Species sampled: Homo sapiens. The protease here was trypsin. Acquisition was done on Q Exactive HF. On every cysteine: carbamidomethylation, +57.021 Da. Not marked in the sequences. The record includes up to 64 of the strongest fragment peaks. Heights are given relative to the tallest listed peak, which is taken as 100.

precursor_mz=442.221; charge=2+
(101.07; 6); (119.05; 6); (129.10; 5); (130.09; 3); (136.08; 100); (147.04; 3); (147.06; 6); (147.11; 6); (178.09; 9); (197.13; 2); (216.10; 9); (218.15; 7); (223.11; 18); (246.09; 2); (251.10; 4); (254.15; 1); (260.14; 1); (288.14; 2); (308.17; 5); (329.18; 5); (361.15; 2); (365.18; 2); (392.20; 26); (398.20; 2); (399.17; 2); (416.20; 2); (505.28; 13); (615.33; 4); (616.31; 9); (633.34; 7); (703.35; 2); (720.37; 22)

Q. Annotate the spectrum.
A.
- 147.11: y1+ +K
- 505.28: y4+ +QMV
- 633.34: y5+ +Q
- 720.37: y6+ +S
- 251.10: b2+ +YS
- 129.10: y1-H2O+
- 130.09: y1-NH3+
- 616.31: y5-NH3+
- 703.35: y6-NH3+
- 361.15: b3-H2O+
- 223.11: a2+
- 216.10: internal SQ
- 101.07: Imm-Q
- 136.08: Imm-Y

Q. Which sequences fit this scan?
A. YSQQMVK - high, 95%

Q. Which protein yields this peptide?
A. Transformation/transcription domain-associated protein (TRRAP, Q9Y4A5), residues 305 to 311.

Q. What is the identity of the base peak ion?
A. The peak at m/z 136.08 belongs to Imm-Y, i.e. the immonium ion of tyrosine.

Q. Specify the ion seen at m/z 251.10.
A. Ion b2+ is the peak at m/z 251.10: the first 2 residues (YS), charge 1+.

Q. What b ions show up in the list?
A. b2.